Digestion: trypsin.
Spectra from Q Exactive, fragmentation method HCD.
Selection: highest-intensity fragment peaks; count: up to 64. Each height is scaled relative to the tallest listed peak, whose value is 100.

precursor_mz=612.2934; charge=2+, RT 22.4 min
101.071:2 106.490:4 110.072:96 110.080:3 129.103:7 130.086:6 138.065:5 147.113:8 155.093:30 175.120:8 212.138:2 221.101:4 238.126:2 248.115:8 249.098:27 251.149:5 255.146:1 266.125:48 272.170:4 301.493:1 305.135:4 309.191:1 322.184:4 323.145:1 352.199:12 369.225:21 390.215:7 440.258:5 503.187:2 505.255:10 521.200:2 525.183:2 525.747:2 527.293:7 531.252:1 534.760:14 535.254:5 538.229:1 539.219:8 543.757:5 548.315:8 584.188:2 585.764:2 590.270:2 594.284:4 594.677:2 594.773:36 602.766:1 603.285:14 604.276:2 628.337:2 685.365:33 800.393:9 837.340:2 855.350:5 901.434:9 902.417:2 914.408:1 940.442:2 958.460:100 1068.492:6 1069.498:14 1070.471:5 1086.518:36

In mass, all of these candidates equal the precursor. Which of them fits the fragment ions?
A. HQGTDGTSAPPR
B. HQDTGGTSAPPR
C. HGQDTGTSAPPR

A, that is, HQGTDGTSAPPR. Looking at matched b and y ions, we get 16 for A, 13 for B and 13 for C.

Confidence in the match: almost certain
Fragment matches: 175.12 y1+; 272.17 y2+; 369.23 y3+; 440.26 y4+; 527.29 y5+; 628.34 y6+; 685.37 y7+; 800.39 y8+; 901.43 y9+; 958.46 y10+; 1086.52 y11+; 543.76 y11++; 266.13 b2+; 323.15 b3+; 539.22 b5+; 855.35 b9+; 255.15 y2-NH3+; 352.20 y3-NH3+; 940.44 y10-H2O+; 1068.49 y11-H2O+; 1069.50 y11-NH3+; 534.76 y11-H2O++; 535.25 y11-NH3++; 248.12 b2-H2O+; 249.10 b2-NH3+; 305.14 b3-H2O+; 521.20 b5-H2O+; 837.34 b9-H2O+; 238.13 a2+; 603.29 prec-H2O++; 101.07 imm Q; 110.07 imm H